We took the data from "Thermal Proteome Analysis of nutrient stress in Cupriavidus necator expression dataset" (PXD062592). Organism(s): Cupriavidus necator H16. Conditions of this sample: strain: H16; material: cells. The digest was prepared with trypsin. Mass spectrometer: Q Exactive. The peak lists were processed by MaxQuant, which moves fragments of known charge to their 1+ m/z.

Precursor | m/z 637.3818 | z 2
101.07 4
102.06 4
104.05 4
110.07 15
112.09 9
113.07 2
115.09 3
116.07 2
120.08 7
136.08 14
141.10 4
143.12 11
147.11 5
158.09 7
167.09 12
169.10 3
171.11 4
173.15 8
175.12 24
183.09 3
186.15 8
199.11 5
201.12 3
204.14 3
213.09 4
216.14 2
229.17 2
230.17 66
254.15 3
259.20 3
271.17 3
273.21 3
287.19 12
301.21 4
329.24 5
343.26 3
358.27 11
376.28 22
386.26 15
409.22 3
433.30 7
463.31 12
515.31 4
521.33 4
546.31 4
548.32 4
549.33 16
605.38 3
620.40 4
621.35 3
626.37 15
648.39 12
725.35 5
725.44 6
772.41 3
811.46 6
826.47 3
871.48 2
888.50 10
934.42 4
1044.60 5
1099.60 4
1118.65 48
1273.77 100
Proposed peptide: (tmt)-GVYVYSK(tmt)
Confidence: very strong
PTMs: a TMT 6/10/11-plex tag on the N-terminus and a TMT 6/10/11-plex tag on K7; Bonds covered: 6 of 6; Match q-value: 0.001; Protein: 3-Hydroxyacyl-CoA dehydrogenase (paaH1, Q0KEY8); Observed mass: 1272.749 Da
Assigned peaks:
imm(Y)	136.08
cleaved tag	230.17
a1	259.20
b1	287.19
a2	358.27
y1	376.28
b2	386.26
y2	463.31
a3	521.33
b3	549.33
a4	620.40
y3	626.37
b4	648.39
y4	725.44
b5	811.46
y5-17	871.48
y5	888.50
precursor	1273.77